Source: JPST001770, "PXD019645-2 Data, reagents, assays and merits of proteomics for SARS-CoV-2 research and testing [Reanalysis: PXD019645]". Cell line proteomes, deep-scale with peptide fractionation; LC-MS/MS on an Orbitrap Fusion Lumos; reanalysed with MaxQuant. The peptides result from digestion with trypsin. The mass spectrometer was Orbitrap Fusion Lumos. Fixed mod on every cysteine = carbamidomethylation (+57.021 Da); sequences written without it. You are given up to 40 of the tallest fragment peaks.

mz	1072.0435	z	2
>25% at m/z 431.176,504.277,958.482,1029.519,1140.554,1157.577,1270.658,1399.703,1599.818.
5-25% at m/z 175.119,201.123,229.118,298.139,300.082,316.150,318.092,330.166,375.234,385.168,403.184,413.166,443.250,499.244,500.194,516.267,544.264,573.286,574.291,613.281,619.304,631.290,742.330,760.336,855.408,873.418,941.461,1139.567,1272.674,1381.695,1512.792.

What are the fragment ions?
175.119,y1+
375.234,y3+
504.277,y4+
619.304,y5+
958.482,y8+
1029.519,y9+
1157.577,y10+
1270.658,y11+
1399.703,y12+
1512.792,y13+
1599.818,y14+
229.118,b2+
316.150,b3+
431.176,b4+
544.264,b5+
631.290,b6+
873.418,b8+
941.461,y8-NH3+
1139.567,y10-H2O+
1140.554,y10-NH3+
1381.695,y12-H2O+
298.139,b3-H2O+
413.166,b4-H2O+
613.281,b6-H2O+
855.408,b8-H2O+
201.123,a2+
403.184,a4+
516.267,a5+
300.082,int. DSD-H2O
318.092,int. DSD
330.166,int. SLE
443.250,int. ISLE

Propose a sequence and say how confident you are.
1. LDSDISLEIQAPLEDEVTR [99%]

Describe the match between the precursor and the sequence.
Calculation gives m/z 1072.0419, hence an error of +1.5 ppm.

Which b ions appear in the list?
b2, b3, b4, b5, b6 and b8.